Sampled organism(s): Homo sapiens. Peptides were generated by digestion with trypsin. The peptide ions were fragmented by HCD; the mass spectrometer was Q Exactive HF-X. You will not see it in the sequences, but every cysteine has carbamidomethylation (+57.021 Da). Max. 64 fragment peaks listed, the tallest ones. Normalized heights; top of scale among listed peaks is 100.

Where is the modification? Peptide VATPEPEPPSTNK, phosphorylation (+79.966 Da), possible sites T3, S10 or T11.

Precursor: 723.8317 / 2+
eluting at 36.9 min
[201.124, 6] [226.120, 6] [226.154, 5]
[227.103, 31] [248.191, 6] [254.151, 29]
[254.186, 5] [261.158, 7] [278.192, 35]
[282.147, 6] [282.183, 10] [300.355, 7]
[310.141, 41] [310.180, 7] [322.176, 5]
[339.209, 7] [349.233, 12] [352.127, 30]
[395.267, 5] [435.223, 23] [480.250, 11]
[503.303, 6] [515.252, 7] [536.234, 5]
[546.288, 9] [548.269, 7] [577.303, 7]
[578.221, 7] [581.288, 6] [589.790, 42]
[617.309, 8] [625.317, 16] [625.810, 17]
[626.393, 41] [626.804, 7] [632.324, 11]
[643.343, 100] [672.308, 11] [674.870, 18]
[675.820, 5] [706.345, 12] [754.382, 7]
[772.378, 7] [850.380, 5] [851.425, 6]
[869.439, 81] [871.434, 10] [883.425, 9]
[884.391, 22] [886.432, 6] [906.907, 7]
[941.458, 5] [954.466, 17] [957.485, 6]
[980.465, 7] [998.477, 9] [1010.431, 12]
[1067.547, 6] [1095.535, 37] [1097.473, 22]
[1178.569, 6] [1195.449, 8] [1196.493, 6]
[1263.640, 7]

Ion evidence (y6 at 643.343, y8 at 869.439 and y10 at 1095.535) fits T3, not S10. The site that agrees with y6 at 643.343, y8 at 869.439 and y10 at 1095.535 is T3 and not T11. The modified site is T3, giving VAT[Phospho]PEPEPPSTNK.

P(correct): 99%
Ion assignments: y2 = 261.158, y5 = 546.288, y6 = 643.343, y6²⁺ = 322.176, y7 = 772.378, y8 = 869.439, y8²⁺ = 435.223, y9 = 998.477, y10 = 1095.535, y10²⁺ = 548.269, b3 = 352.127, b5 = 578.221, y7-H2O = 754.382, y8-H2O = 851.425, y9-H2O = 980.465, y11-H3PO4 = 1178.569, y11-H3PO4²⁺ = 589.790, b3-H3PO4 = 254.151, b5-H3PO4 = 480.250, b6-H3PO4 = 577.303, b7-H3PO4 = 706.345, PE internal = 227.103, PPS internal = 282.147